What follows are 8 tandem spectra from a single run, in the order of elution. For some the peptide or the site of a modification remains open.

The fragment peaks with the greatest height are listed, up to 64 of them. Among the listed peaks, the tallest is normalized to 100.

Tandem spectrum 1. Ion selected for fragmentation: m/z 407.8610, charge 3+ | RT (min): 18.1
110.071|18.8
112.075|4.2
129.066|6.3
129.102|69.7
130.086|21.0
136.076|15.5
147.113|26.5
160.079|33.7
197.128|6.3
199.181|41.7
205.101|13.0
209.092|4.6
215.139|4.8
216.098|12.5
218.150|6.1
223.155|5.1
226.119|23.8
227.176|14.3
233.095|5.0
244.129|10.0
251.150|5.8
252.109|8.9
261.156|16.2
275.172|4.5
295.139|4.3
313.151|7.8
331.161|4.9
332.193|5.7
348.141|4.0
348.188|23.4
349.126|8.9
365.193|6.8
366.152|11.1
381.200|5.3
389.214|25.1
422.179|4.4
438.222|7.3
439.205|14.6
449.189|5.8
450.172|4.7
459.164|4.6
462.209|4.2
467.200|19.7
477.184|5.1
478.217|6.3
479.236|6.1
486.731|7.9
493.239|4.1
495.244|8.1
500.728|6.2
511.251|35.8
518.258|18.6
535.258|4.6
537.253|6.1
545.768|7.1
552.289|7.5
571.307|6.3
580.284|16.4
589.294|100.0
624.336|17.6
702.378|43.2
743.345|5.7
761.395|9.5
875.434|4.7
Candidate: MTNNHIYSNK, 99%
Molecular formula: C51H80N16O17S; Species: Homo sapiens; Measured neutral mass: 1220.561 Da
Fragment annotation:
110.071	imm. H
129.102	y1-H2O
130.086	y1-NH3
136.076	imm. Y
147.113	y1
205.101	a2
233.095	b2
244.129	y2-NH3
261.156	y2
331.161	y3-NH3
348.188	y3
365.193	int NHI
366.152	int NNH
381.200	y6^2
438.222	y7^2
467.200	int TNNH
479.236	int NNHI
486.731	y8-NH3^2
493.239	y4-H2O
495.244	y8^2
511.251	y4
537.253	y9-NH3^2
545.768	y9^2
624.336	y5
761.395	y6
875.434	y7

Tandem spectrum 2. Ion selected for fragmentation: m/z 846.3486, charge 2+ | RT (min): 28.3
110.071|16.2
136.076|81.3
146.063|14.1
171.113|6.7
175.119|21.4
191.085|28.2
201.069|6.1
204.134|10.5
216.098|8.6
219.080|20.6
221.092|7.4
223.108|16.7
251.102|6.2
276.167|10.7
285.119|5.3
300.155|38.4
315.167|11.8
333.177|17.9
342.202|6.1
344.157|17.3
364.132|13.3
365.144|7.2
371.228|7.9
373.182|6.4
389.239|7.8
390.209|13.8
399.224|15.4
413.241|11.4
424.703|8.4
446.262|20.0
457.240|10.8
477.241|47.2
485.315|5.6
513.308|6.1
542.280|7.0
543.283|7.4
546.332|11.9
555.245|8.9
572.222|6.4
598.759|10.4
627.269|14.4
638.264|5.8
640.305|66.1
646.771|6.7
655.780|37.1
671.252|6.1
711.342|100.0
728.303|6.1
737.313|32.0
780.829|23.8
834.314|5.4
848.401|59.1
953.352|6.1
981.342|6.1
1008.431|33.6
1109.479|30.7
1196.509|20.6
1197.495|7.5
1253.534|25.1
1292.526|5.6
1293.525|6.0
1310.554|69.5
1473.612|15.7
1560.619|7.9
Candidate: MSYGGSTC(+57.02)HAYSNTR, 99%
Molecular formula: C68H102N22O25S2; Measured neutral mass: 1690.683 Da
Fragment annotation:
110.071	imm. H
136.076	imm. Y
175.119	y1
191.085	a2
201.069	b2-H2O
216.098	int NT
219.080	b2
221.092	int YG
223.108	int SY-CO
251.102	int SY
276.167	y2
364.132	b3-H2O
365.144	int YSN
373.182	y3-NH3
390.209	y3
424.703	y7^2
477.241	y4
555.245	y9^2
598.759	y10^2
627.269	y11^2
640.305	y5
646.771	y12-H2O^2
655.780	y12^2
711.342	y6
728.303	y13-H2O^2
737.313	y13^2
780.829	y14^2
848.401	y7
1008.431	y8
1109.479	y9
1196.509	y10
1253.534	y11
1293.525	y12-NH3
1310.554	y12
1473.612	y13

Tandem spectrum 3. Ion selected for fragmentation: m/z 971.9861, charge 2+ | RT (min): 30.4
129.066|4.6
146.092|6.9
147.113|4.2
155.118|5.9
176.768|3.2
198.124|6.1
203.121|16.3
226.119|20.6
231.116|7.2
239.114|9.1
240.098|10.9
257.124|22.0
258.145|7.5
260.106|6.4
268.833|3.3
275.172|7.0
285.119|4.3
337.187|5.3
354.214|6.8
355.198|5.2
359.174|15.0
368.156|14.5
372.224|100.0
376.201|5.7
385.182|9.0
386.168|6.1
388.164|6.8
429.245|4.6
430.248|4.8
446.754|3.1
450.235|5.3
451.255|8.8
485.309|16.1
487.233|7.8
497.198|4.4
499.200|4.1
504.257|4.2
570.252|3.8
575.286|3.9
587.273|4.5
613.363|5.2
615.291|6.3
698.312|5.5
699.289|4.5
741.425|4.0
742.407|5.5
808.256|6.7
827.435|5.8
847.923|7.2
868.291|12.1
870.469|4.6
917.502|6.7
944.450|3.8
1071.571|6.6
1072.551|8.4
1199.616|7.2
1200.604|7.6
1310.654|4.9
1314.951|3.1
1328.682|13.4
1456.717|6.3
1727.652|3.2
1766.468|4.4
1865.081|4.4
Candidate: VMQQQQQTTQ(+0.98)QQLPQK, 50%; else VMQQQQQTTQQ(+0.98)QLPQK, 40%; else VMQQQQQ(+0.98)TTQQQLPQK, 5%
The site of the modification is ambiguous.
Species: Homo sapiens; Measured neutral mass: 1941.958 Da
Fragment annotation under the best match:
147.113	y1
198.124	int PQ-CO
203.121	a2
226.119	int PQ
231.116	b2
257.124	int QQ
258.145	y2-NH3
260.106	int MQ
275.172	y2
354.214	y3-H2O
355.198	y3-NH3
359.174	b3
372.224	y3
385.182	int QQQ
386.168	int Q(+0.98)QQ
388.164	int MQQ
485.309	y4
487.233	b4
613.363	y5
615.291	b5
741.425	y6
847.923	y14-H2O^2
870.469	y7
1072.551	y9
1328.682	y11

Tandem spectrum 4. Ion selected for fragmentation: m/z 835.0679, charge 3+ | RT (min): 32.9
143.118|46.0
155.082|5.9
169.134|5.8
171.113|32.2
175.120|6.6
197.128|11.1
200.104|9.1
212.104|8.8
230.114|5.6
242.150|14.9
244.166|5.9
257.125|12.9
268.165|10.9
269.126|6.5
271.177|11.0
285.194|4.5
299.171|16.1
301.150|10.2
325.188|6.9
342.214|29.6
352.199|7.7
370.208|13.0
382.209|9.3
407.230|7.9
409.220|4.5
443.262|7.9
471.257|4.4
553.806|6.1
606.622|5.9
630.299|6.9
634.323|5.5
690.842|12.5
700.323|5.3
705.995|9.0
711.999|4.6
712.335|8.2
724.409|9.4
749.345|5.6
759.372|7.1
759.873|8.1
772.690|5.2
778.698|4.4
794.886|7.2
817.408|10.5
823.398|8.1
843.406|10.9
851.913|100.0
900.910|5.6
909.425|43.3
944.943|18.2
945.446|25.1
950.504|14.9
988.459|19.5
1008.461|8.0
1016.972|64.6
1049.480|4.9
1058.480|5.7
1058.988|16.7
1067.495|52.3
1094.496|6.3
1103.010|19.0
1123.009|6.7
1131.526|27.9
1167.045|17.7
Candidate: GLAGATGSAN(+0.98)GGAHNC(+57.02)RPEVGAAGPPR, 99%
Molecular formula: C101H163N37O36S; Species: Homo sapiens; Measured neutral mass: 2502.182 Da
Fragment annotation:
143.118	a2
155.082	int GP
171.113	b2
175.120	y1
200.104	int AGA
212.104	int GAT-H2O
230.114	int GAT
242.150	b3
257.125	int GAAG
271.177	a4
299.171	b4
301.150	int AGAT
342.214	a5
352.199	b5-H2O
370.208	b5
409.220	y4-NH3
443.262	a6
471.257	b6
553.806	y11^2
690.842	y13^2
724.409	y8
759.372	y14^2
759.873	y14^2 iso1
794.886	y15^2
823.398	y16^2
843.406	y17-NH3^2
851.913	y17^2
900.910	y18-NH3^2
909.425	y18^2
944.943	y19^2
945.446	y19^2 iso1
950.504	y10
988.459	y20^2
1008.461	y21-NH3^2
1016.972	y21^2
1058.480	y22-H2O^2
1058.988	b24-H2O^2
1067.495	y22^2
1094.496	y23-NH3^2
1103.010	y23^2
1123.009	y24-NH3^2
1131.526	y24^2
1167.045	y25^2

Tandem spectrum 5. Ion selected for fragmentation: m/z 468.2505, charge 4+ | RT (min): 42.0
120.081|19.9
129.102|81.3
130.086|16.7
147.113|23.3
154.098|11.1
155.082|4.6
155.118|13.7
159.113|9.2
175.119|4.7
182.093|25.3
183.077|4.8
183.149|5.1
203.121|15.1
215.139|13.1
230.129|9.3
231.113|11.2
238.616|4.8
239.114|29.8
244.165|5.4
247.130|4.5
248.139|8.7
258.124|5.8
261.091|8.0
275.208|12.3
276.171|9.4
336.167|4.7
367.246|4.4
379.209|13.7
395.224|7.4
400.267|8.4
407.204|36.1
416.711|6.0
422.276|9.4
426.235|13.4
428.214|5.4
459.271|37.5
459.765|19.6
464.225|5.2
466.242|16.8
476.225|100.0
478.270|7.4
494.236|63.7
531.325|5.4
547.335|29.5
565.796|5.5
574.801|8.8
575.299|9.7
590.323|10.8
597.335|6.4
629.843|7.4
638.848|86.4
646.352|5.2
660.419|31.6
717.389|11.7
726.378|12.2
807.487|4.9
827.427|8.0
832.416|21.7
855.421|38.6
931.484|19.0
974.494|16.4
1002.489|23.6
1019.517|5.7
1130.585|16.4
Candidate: (-17.03)-QAGPASVPLRTEEEFKK, 90%
Molecular formula: C83H132N22O27; Species: Homo sapiens; Measured neutral mass: 1868.973 Da
Fragment annotation:
120.081	imm. F
129.102	y1-H2O
130.086	y1-NH3
147.113	y1
155.082	a2
183.077	b2
275.208	y2
422.276	y3
426.235	y10^3
575.299	b16^3
590.323	y9^2
629.843	y10-H2O^2
638.848	y10^2

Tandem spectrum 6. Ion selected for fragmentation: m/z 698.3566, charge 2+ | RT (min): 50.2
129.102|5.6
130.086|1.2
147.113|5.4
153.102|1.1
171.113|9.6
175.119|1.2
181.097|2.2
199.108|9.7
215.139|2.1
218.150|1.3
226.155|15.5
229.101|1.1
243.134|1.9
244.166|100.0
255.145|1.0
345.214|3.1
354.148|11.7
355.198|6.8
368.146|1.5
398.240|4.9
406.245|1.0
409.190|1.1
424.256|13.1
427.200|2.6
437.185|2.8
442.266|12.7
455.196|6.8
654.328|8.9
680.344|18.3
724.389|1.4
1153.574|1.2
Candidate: IEAETQTELSFK, 90%
Molecular formula: C61H98N14O23; Species: Homo sapiens; Measured neutral mass: 1394.699 Da
Fragment annotation:
129.102	y1-H2O
130.086	y1-NH3
147.113	y1
215.139	a2
243.134	b2
724.389	y6
1153.574	y10

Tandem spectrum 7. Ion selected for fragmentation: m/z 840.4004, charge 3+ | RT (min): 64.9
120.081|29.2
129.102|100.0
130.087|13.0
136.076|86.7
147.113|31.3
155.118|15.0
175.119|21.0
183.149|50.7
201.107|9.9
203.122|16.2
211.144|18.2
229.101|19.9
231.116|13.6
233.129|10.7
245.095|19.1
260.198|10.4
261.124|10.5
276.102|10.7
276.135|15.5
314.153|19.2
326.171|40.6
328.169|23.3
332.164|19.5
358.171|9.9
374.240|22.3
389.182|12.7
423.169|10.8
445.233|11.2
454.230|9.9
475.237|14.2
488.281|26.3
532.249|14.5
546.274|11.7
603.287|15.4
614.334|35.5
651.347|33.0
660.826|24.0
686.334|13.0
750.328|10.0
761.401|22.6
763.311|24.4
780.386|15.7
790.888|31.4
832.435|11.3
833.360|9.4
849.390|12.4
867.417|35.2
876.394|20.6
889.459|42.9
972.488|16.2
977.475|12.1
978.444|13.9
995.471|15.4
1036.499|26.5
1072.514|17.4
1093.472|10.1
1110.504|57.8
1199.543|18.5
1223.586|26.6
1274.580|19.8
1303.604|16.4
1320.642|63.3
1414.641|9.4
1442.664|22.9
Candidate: SAKPMVFAGM(+15.99)YPLDQSEYNNLK, 99%
Molecular formula: C112H171N27O35S2; Species: Homo sapiens; Measured neutral mass: 2518.179 Da
Fragment annotation:
120.081	imm. F
129.102	y1-H2O
130.087	y1-NH3
136.076	imm. Y
147.113	y1
183.149	int PL-CO
201.107	int PM-CO
203.122	int MV-CO
211.144	int PL
229.101	int PM
231.116	int MV
233.129	int YP-CO
260.198	y2
261.124	int YP
276.102	int AGM(+15.99)
276.135	int FAG
326.171	y5^2
328.169	int PMV
374.240	y3
423.169	int FAGM(+15.99)
445.233	b9^2
454.230	int PLDQ
475.237	int PMVF
488.281	y4
546.274	int PMVFA
603.287	y10-H2O^2
614.334	b6
651.347	y5
660.826	y11^2
761.401	b7
780.386	y6
832.435	b8
867.417	y7
889.459	b9
977.475	y8-H2O
978.444	y8-NH3
995.471	y8
1036.499	b10
1093.472	y9-NH3
1110.504	y9
1199.543	b11
1223.586	y10
1303.604	y11-NH3
1320.642	y11

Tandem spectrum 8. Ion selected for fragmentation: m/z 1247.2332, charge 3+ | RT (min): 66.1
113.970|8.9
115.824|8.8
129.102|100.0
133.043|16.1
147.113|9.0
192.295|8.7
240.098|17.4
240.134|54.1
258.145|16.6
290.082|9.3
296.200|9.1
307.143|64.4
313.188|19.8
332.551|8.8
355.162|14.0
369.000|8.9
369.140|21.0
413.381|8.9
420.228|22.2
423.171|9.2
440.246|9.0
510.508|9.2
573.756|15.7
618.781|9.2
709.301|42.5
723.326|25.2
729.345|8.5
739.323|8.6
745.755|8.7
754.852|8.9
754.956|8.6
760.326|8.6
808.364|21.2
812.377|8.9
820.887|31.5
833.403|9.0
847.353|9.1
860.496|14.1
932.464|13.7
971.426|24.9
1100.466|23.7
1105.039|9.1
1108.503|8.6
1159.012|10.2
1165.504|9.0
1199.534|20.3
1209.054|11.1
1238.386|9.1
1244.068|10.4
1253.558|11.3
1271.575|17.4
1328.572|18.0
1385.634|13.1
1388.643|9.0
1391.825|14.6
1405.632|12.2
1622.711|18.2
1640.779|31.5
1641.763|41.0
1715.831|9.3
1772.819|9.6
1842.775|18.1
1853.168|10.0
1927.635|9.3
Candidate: (-17.03)-QQEKPEGAETTAATTNGSLSDPSKEVEYVC(+57.02)ELC(+57.02)K, 90%
Molecular formula: C155H247N41O62S2; Species: Homo sapiens; Measured neutral mass: 3738.678 Da
Fragment annotation:
129.102	y1-H2O
133.043	imm. C(cam)
147.113	y1
240.098	b2
240.134	int EK-H2O
258.145	int EK
290.082	int C(+57.02)E
307.143	y2
313.188	int PSK
355.162	int PEGA
369.140	b3
420.228	y3
423.171	int YVC(+57.02)
618.781	b12-NH3^2
709.301	y5
723.326	b6
754.852	b15-H2O^2
808.364	y6
812.377	y13-NH3^2
820.887	b16^2
971.426	y7
1100.466	y8
1165.504	b11-NH3
1199.534	y9
1244.068	y22^2
1253.558	b12
1328.572	y10
1622.711	b16-H2O
1640.779	y13

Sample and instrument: The biological source of the sample is Homo sapiens. The sample: clinical group: histologically normal; time: adult; material: testis; extract: basic reversed-phase peptide fractionation; method: basic reversed-phase fractionation, LTQ Orbitrap Elite; fraction: 23. The enzyme used for digestion was trypsin. How were the ions fragmented? By HCD.